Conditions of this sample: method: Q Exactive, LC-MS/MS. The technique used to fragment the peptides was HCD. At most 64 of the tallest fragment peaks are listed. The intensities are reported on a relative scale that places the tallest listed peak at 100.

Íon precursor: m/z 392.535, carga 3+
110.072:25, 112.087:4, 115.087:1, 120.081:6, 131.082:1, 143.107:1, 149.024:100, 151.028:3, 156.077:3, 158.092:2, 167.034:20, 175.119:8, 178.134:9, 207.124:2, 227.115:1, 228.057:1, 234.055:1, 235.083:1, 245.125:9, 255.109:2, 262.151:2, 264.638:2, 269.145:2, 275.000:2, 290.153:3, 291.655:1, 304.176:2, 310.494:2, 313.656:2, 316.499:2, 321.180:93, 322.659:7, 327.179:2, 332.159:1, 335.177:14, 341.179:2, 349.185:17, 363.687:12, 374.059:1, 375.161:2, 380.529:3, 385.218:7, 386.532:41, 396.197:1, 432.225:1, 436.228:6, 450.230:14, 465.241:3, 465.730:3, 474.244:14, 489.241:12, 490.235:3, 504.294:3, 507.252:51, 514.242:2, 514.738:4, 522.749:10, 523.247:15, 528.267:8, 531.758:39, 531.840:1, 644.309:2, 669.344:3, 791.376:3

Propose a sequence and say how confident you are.
LDRFHGTSSR [0.99]

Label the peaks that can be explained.
* 507.252 = y5+
* 386.532 = precursor-H2O+++
* 531.758 = y9++
* 110.072 = imm H
* 349.185 = y3+
* 523.247 = y9-NH3++
* 474.244 = y8++
* 450.230 = y4+
* 335.177 = b5++
* 363.687 = b6++
* 489.241 = y5-H2O+
* 522.749 = y9-H2O++
* 245.125 = y2-NH3+
* 175.119 = y1+
* 385.218 = b3+
* 322.659 = y6++
* 120.081 = imm F
* 112.087 = imm R-NH3
* 465.730 = y8-NH3++
* 669.344 = b5+
* 465.241 = y8-H2O++
* 791.376 = y7+
* 158.092 = y1-NH3+
* 313.656 = y6-H2O++
* 262.151 = y2+
* 316.499 = y8+++
* 644.309 = y6+
* 304.176 = internal RF
* 432.225 = y4-H2O+
* 332.159 = y3-NH3+
* 396.197 = y7++